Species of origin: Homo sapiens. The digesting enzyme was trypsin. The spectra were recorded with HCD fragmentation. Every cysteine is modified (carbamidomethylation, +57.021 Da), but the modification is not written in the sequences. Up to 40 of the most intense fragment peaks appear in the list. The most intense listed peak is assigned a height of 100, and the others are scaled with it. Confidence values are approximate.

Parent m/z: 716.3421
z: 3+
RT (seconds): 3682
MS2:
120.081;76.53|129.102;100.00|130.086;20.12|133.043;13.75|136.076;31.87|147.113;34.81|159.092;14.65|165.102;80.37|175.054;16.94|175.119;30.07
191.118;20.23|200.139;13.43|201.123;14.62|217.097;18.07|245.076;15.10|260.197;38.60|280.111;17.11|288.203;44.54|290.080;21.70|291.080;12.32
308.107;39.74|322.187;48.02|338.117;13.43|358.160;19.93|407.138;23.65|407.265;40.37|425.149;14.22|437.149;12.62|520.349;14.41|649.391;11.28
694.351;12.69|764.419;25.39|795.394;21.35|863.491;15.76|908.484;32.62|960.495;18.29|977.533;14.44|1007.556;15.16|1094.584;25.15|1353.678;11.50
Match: FCEASAKDNFNVDEIFLK (confidence 0.99)
Precursor mass error: +0.2 ppm | Bond coverage: 11 of 17 | Source protein: Ras-related protein Rab-12 (RAB12, Q6IQ22) | Location: 182-199 | Neutral mass: 2146.004 Da
Ions assigned:
| m/z | ion |
|---|---|
| 129.10 | y1-H2O |
| 120.08 | imm(F) |
| 407.27 | y3 |
| 308.11 | b2 |
| 260.20 | y2 |
| 147.11 | y1 |
| 764.42 | y6 |
| 130.09 | y1-NH3 |
| 358.16 | int DEI |
| 280.11 | a2 |
| 863.49 | y7 |
| 977.53 | y8 |
| 520.35 | y4 |
| 133.04 | imm(C(cam)) |
| 437.15 | b3 |
| 1353.68 | y11 |
| 649.39 | y5 |